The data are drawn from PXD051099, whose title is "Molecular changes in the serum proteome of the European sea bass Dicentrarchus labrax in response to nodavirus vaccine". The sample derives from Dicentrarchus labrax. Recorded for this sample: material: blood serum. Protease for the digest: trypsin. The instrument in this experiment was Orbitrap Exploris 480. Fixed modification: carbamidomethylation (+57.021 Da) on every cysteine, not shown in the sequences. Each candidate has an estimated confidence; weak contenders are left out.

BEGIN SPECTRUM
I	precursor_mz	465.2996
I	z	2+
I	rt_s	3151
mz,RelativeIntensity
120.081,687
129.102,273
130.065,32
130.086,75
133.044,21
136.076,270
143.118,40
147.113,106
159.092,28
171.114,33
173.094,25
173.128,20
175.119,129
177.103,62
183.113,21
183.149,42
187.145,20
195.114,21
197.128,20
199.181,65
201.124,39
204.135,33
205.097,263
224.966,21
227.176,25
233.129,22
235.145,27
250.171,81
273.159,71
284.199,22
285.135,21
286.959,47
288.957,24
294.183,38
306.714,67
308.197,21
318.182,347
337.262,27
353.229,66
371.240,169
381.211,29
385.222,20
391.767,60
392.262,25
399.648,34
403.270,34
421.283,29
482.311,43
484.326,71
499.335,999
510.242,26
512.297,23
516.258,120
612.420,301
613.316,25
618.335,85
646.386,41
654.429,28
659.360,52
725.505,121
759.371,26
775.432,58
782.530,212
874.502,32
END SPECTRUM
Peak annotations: y1 = 147.113, y4 = 499.335, y4²⁺ = 250.171, y5 = 612.420, y5²⁺ = 306.714, y6 = 725.505, y7 = 782.530, y7²⁺ = 391.767, b2 = 205.097, b3 = 318.182, y1-H2O = 129.102, y1-NH3 = 130.086, y4-NH3 = 482.311, a2 = 177.103, int(GL-CO) = 143.118, int(GL) = 171.114, int(PV) = 197.128, int(LL-CO) = 199.181, int(LL) = 227.176, int(GLL) = 284.199, int(PVR) = 353.229, imm(F) = 120.081
ID: FGLLPVRK, probability 99%
Mods: none
Calculated mass: 928.5858 Da
Share of listed intensity explained: 67%
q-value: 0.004
Specificity: one end was not made by the enzyme